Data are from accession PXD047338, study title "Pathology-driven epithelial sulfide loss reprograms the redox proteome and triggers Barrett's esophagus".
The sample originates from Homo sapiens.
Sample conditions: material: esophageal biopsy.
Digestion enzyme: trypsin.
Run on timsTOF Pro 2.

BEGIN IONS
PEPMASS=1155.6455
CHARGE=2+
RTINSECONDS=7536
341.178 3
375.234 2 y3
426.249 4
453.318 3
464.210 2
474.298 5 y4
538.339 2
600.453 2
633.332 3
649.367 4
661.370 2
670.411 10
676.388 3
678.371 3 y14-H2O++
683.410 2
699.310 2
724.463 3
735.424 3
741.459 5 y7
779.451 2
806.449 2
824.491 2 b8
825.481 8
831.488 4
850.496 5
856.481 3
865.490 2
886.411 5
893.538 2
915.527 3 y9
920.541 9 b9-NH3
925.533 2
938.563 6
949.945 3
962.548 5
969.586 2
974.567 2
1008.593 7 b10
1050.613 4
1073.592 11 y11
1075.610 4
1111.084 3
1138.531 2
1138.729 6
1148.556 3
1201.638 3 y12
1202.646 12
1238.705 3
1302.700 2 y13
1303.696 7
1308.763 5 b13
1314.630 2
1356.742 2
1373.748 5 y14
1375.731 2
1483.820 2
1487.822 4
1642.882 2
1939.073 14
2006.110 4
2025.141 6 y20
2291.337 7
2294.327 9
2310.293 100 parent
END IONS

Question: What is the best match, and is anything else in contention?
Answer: ALTSPLQLLATQASSSAPVVVTR
Est. probability: 99%

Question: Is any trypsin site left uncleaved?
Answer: It has none.